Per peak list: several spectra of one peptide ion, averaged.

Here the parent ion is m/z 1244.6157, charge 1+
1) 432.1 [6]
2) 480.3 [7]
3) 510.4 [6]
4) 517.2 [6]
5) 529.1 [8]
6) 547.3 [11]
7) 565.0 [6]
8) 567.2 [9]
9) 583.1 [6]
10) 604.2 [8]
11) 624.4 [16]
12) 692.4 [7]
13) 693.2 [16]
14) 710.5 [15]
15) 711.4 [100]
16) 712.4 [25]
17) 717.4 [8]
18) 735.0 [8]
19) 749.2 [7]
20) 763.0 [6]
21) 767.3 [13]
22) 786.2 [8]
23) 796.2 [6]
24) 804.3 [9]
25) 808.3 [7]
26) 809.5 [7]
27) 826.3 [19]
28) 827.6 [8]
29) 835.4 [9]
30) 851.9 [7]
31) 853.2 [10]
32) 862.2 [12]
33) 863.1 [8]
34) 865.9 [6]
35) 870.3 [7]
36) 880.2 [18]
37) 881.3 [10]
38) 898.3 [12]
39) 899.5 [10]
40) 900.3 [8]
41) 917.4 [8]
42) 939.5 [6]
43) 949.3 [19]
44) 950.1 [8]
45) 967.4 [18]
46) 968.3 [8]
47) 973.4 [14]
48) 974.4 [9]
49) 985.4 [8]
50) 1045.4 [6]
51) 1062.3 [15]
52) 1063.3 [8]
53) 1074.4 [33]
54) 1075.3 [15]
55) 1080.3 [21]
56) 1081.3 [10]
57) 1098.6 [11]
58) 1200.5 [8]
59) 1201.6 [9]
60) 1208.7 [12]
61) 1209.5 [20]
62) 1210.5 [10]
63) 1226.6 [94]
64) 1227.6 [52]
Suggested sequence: GITFDSGGYSIK
Certainty: 99%
Modifications: none
Elemental formula: C56H85N13O19
Calculated monoisotopic mass: 1243.6085 Da
Bonds covered: 9 of 11
Order taken from the database: G1-I2, G8-Y9
What each peak is:
y5	567.2
y6	624.4
y7	711.4
y7 isotope	712.4
b8-H2O	717.4
y8	826.3
b9-H2O	880.2
b9-H2O isotope	881.3
b9	898.3
b10-H2O	967.4
b10-H2O isotope	968.3
y9	973.4
y9 isotope	974.4
b10	985.4
y10	1074.4
y10 isotope	1075.3
b11-H2O	1080.3
b11-H2O isotope	1081.3
b11	1098.6
p-H2O	1226.6

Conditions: The sample derives from Escherichia coli. Fragmentation = CID. Fragment masses are of low resolution, good to about 0.5 m/z.